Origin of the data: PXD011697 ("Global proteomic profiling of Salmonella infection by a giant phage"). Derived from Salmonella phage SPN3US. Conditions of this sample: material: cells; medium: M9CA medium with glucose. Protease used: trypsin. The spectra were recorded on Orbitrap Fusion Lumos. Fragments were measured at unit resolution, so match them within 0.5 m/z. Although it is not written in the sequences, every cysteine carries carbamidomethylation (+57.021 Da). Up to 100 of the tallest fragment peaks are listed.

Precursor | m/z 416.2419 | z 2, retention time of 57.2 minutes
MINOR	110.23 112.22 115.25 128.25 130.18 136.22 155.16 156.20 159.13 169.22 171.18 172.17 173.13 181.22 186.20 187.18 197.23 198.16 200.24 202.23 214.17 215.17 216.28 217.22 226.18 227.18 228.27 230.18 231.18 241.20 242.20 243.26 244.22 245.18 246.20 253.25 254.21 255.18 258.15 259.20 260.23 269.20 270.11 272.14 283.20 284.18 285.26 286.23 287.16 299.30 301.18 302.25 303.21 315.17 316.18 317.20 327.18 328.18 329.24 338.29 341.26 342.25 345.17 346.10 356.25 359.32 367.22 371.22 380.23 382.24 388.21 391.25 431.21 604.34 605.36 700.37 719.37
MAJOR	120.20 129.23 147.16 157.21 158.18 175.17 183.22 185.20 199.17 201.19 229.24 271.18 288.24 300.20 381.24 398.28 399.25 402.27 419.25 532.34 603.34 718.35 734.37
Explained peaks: y1+ = 175.17, y2+ = 288.24, y3+ = 419.25, y4+ = 532.34, y5+ = 603.34, y6+ = 718.35, b2+ = 229.24, b3+ = 300.20, y1-H2O+ = 157.21, y2-NH3+ = 271.18, y3-NH3+ = 402.27, y6-H2O+ = 700.37, a2+ = 201.19, y5+ M+1 = 604.34, y6+ M+1 = 719.37
Peptide candidates: {"LDALMLR": 0.99}
Calculated mass: 830.4684 Da | Precursor error: +1.0 ppm | Bond coverage: 6 of 6 | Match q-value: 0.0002 | Precursor neutral mass: 830.469 Da | Order taken from the database: none